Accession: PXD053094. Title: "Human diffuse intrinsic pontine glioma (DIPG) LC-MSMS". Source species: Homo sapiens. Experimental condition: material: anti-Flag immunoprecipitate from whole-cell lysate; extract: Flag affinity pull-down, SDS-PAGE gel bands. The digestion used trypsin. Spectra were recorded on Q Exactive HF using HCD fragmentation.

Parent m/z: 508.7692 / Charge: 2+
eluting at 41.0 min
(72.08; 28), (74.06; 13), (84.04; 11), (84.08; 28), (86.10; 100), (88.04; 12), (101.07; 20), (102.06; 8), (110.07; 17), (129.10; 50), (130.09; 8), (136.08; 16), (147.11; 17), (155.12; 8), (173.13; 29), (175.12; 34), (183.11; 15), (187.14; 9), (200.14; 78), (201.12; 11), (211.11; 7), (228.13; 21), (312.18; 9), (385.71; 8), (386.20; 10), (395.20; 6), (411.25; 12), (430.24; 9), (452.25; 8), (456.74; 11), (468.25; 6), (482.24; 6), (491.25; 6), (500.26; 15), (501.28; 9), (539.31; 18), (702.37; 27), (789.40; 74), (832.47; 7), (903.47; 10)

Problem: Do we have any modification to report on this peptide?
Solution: No modification to report.

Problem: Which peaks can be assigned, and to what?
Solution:
m/z 175.12: y1 +R
m/z 312.18: y2 +H
m/z 411.25: y3 +V
m/z 539.31: y4 +Q
m/z 702.37: y5 +Y
m/z 789.40: y6 +S
m/z 395.20: y6²⁺
m/z 228.13: b2 +NL
m/z 211.11: b2-NH3
m/z 200.14: a2
m/z 500.26: p-NH3²⁺
m/z 173.13: internal LS-CO
m/z 183.11: internal LS-H2O
m/z 201.12: internal LS
m/z 72.08: imm. V
m/z 84.04: imm. Q-NH3
m/z 86.10: imm. L/I
m/z 101.07: imm. Q
m/z 110.07: imm. H
m/z 136.08: imm. Y

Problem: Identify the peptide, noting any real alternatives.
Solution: NLSYQVHR (prob. 0.99)

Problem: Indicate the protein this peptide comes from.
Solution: Catenin delta-1 (CTNND1, O60716), residues 585 to 592.

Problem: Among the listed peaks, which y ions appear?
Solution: y1, y2, y3, y4, y5 and y6.

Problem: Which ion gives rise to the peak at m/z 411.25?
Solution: The identity of the m/z 411.25 peak is y3: the last 3 residues (VHR), charge 1+.

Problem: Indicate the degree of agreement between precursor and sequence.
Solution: m/z (calc) = 508.7672; error = +3.9 ppm.